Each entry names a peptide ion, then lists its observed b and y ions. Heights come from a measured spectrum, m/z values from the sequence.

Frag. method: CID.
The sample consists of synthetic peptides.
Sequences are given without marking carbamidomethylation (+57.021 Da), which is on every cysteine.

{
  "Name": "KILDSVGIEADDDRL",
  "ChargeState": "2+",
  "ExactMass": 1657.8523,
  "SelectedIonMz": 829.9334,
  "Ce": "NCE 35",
  "peakList": [[242.1863, 28, "b2"], [288.2030, 225, "y2"], [355.2704, 127, "b3"], [357.2133, 28, "b7^2+"], [403.2299, 563, "y3"], [413.7553, 56, "b8^2+"], [417.1854, 70, "y7^2+"], [470.2973, 506, "b4"], [478.2766, 42, "b9^2+"], [502.2382, 70, "y9^2+"], [513.7951, 169, "b10^2+"], [518.2569, 380, "y4"], [551.7724, 84, "y10^2+"], [557.3293, 113, "b5"], [571.3086, 113, "b11^2+"], [595.2884, 98, "y11^2+"], [628.8221, 886, "b12^2+"], [633.2839, 169, "y5"], [652.8019, 56, "y12^2+"], [656.3978, 394, "b6"], [686.3356, 113, "b13^2+"], [704.3210, 436, "y6"], [709.3439, 113, "y13^2+"], [713.4192, 225, "b7"], [764.3861, 619, "b14^2+"], [765.8859, 929, "y14^2+"], [833.3635, 28, "y7"], [946.4476, 211, "y8"], [955.5459, 141, "b9"], [1003.4691, 999, "y9"], [1026.5830, 84, "b10"], [1102.5375, 197, "y10"], [1141.6100, 98, "b11"], [1189.5696, 450, "y11"], [1256.6368, 211, "b12"], [1304.5964, 155, "y12"], [1371.6638, 70, "b13"], [1417.6805, 141, "y13"]]
}

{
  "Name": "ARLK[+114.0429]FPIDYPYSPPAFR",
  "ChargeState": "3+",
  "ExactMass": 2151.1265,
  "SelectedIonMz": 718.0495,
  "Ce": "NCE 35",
  "peakList": [[228.1455, 20, "b2"], [294.1686, 50, "y5^2+"], [322.1874, 10, "y2"], [337.6847, 10, "y6^2+"], [341.2296, 20, "b3"], [365.7216, 10, "b5^2+"], [393.2245, 20, "y3"], [414.2480, 40, "b6^2+"], [467.7427, 999, "y8^2+"], [470.7900, 230, "b7^2+"], [490.2773, 90, "y4"], [528.3035, 120, "b8^2+"], [549.2744, 480, "y9^2+"], [583.3674, 60, "b4"], [587.3300, 779, "y5"], [606.7878, 10, "y10^2+"], [609.8351, 949, "b9^2+"], [658.3615, 270, "b10^2+"], [674.3621, 569, "y6"], [730.4359, 190, "b5"], [739.8932, 180, "b11^2+"], [783.4092, 320, "b12^2+"], [785.3904, 60, "y13^2+"], [827.4886, 20, "b6"], [831.9355, 20, "b13^2+"], [837.4254, 340, "y7"], [880.4620, 10, "b14^2+"], [915.9805, 50, "b15^2+"], [934.4781, 969, "y8"], [940.5727, 110, "b7"], [989.5147, 40, "b16^2+"], [1055.5996, 190, "b8"], [1097.5415, 80, "y9"], [1212.5684, 110, "y10"], [1218.6630, 430, "b9"], [1565.8110, 10, "b12"]]
}